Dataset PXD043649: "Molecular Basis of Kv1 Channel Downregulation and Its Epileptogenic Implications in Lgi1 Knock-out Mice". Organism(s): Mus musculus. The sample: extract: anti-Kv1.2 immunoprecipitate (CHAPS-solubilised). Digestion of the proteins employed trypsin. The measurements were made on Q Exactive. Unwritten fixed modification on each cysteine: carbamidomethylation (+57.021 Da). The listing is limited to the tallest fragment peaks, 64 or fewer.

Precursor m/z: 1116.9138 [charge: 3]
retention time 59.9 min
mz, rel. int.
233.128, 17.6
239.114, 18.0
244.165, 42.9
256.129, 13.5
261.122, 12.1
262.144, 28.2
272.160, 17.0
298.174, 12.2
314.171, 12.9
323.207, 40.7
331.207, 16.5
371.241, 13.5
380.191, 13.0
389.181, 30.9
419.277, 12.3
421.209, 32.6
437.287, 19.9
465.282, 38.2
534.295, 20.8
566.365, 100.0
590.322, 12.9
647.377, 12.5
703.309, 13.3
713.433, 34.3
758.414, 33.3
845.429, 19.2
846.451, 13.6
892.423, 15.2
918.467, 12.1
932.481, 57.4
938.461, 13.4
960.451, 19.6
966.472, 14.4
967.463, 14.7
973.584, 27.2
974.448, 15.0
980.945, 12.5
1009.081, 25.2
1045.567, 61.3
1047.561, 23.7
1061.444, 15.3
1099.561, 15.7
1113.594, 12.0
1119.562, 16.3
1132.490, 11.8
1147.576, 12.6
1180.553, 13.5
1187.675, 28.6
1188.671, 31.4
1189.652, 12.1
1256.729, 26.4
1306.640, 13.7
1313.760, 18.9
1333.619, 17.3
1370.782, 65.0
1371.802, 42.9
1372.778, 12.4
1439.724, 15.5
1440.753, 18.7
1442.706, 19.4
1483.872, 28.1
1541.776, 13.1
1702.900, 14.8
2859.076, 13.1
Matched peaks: no ion series assigned
Putative peptide: unassigned
Precursor neutral mass: 3347.720 Da